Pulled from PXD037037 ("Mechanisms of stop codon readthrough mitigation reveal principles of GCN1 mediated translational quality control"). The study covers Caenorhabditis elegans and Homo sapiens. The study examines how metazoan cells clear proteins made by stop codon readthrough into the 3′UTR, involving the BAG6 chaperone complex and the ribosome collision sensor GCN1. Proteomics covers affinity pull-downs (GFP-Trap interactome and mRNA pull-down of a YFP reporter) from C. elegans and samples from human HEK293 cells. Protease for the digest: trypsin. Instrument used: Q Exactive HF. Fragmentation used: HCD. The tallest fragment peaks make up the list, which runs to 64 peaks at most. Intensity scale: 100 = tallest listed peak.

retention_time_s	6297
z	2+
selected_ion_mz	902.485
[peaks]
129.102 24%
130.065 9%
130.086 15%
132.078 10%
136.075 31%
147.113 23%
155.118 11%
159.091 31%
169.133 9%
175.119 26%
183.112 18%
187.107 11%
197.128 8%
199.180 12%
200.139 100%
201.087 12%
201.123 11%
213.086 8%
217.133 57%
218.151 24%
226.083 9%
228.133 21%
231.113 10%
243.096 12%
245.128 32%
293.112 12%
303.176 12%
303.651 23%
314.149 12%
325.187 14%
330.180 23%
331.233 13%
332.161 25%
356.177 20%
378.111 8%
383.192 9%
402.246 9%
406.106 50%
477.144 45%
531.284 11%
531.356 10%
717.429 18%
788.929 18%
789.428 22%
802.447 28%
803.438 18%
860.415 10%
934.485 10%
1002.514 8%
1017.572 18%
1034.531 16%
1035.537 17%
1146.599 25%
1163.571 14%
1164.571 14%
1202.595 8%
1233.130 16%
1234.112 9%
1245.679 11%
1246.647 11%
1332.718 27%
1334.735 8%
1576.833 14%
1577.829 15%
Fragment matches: 129.102 [y1-H2O+]; 130.086 [y1-NH3+]; 147.113 [y1+]; 159.091 [imm. W]; 200.139 [a2+]; 201.123 [y2-NH3+]; 218.151 [y2+]; 228.133 [b2+]; 314.149 [internal PFS-H2O]; 325.187 [b3+]; 331.233 [y3+]; 332.161 [internal PFS]; 531.356 [y5+]; 717.429 [y6+]; 788.929 [y13++]; 789.428 [y13++ M+1]; 1017.572 [y8+]; 1146.599 [y9+]; 1245.679 [y10+]; 1332.718 [y11+]; 1576.833 [y13+]; 1577.829 [y13+ M+1]
Candidate peptides: {"NLPFSVENK(cm)WSLLAK": "75%"}